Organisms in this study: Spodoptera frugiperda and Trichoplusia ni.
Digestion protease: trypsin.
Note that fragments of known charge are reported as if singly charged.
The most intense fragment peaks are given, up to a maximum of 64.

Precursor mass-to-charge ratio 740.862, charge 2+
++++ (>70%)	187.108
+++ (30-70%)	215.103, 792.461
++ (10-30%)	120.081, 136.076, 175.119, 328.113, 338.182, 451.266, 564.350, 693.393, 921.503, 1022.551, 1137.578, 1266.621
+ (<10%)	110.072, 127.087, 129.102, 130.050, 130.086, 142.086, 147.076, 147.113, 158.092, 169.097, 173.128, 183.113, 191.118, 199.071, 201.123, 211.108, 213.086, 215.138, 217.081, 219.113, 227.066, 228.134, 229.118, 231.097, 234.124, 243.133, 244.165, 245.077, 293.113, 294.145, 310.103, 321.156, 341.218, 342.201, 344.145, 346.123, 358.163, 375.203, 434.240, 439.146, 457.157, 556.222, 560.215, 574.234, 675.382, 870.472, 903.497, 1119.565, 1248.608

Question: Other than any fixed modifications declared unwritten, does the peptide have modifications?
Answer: Negative.

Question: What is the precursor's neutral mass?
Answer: Take the m/z, subtract 1.00728, multiply what remains by 2, and you get 1479.709 Da.

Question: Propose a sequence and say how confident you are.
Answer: DVEDTEVEILYR, near certain, 99%

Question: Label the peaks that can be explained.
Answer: 136.076 is imm Y, 158.092 is y1-NH3, 175.119 is y1, 187.108 is a2, 199.071 is int. DT-H2O, 201.123 is int. VE-CO, 211.108 is int. VE-H2O, 213.086 is int. TE-H2O, 215.103 is b2, 215.138 is int. EI-CO, 217.081 is int. DT, 227.066 is int. ED-H2O, 229.118 is int. VE, 231.097 is int. TE, 243.133 is int. EI, 245.077 is int. ED, 321.156 is y2-NH3, 328.113 is int. EDT-H2O, 338.182 is y2, 342.201 is int. VEI, 344.145 is b3, 346.123 is int. EDT, 358.163 is int. EVE, 434.240 is y3-NH3, 451.266 is y3, 560.215 is b5, 564.350 is y4, 675.382 is y5-H2O, 693.393 is y5, 792.461 is y6, 903.497 is y7-H2O, 921.503 is y7, 1022.551 is y8, 1119.565 is y9-H2O, 1137.578 is y9, 1248.608 is y10-H2O, 1266.621 is y10

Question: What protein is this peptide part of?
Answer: SFRICE_001858 (SFRICE_001858, A0A2H1V7H1, Spodoptera frugiperda), residues 512 to 523 (shared; other genes: 1).

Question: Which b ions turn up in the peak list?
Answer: b2, b3 and b5.

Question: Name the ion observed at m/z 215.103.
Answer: The identity of the m/z 215.103 peak is b2: the first 2 residues (DV), charge 1+.

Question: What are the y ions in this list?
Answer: y1, y2, y3, y4, y5, y6, y7, y8, y9 and y10.